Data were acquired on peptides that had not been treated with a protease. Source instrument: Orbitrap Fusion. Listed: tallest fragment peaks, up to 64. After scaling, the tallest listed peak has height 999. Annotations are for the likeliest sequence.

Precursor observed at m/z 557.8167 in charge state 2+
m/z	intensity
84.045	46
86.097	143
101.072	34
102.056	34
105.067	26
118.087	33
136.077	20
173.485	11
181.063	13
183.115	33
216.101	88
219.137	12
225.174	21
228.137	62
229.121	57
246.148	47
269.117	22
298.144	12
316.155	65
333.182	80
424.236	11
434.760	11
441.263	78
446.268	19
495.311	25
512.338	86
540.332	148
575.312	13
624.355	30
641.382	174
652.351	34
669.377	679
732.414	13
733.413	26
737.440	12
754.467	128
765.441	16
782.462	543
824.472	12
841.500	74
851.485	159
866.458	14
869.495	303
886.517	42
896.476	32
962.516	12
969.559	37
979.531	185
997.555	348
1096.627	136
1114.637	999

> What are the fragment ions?
| m/z | ion |
|---|---|
| 118.087 | y1 +V |
| 246.148 | y2 +Q |
| 333.182 | y3 +S |
| 446.268 | y4 +I |
| 575.312 | y5 +E |
| 441.263 | b4 |
| 540.332 | b5 +V |
| 669.377 | b6 +E |
| 782.462 | b7 +I |
| 869.495 | b8 +S |
| 997.555 | b9 +Q |
| 228.137 | y2-H2O |
| 229.121 | y2-NH3 |
| 316.155 | y3-NH3 |
| 424.236 | b4-NH3 |
| 652.351 | b6-NH3 |
| 765.441 | b7-NH3 |
| 851.485 | b8-H2O |
| 512.338 | a5 |
| 641.382 | a6 |
| 754.467 | a7 |
| 841.500 | a8 |
| 969.559 | a9 |
| 1114.637 | prec |
| 216.101 | int(SQ) |
| 84.045 | immonium E-H2O |
| 86.097 | immonium L/I |
| 101.072 | immonium Q |
| 102.056 | immonium E |

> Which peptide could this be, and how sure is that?
RIGNVEISQV [confident, 99%]

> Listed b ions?
b4, b5, b6, b7, b8 and b9.